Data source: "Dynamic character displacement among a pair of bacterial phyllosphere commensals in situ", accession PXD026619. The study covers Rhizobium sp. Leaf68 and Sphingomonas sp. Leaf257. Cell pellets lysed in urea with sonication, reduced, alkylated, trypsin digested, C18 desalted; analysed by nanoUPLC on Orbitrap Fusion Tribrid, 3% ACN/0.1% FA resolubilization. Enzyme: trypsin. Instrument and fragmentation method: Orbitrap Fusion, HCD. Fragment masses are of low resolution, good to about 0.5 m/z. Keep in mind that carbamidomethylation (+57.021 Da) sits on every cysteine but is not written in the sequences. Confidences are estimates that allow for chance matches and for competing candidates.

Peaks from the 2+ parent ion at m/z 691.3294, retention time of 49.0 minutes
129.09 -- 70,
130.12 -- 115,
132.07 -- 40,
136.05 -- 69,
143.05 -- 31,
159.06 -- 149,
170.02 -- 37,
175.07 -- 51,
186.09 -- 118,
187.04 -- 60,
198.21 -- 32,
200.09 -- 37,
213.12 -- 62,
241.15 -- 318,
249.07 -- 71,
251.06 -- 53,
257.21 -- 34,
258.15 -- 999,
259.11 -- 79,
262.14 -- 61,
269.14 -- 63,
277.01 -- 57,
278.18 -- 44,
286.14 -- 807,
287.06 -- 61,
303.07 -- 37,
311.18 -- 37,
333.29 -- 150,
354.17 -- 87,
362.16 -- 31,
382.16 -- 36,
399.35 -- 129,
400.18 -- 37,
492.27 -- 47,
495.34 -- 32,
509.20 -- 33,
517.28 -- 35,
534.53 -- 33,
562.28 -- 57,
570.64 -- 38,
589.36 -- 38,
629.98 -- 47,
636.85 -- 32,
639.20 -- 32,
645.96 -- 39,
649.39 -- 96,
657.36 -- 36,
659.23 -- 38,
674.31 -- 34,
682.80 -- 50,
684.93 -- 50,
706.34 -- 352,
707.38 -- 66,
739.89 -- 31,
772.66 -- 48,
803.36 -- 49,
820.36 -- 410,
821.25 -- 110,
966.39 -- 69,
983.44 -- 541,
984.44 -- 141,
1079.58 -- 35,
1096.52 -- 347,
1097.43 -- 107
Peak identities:
- y1+, 175.07
- y2+, 262.14
- y3+, 333.29
- y6+, 649.39
- y7+, 706.34
- y8+, 820.36
- y9+, 983.44
- y9++, 492.27
- y10+, 1096.52
- b2+, 286.14
- b3+, 399.35
- y9-NH3+, 966.39
- y10-NH3+, 1079.58
- a2+, 258.15
- imm. Y, 136.05
- b3+ iso1, 400.18
- y7+ iso1, 707.38
- y8+ iso1, 821.25
- y9+ iso1, 984.44
- y10+ iso1, 1097.43
Top candidate: WVIYNGSNDASR (99%)
Mods: none
Molecular formula: C60H88N18O20
Precursor error: +1.5 ppm
Intensity explained: 65%
Backbone bonds with an ion: 8 of 11
Measured neutral mass: 1380.644 Da
Order not shown by the fragments: W1-V2, S7-D9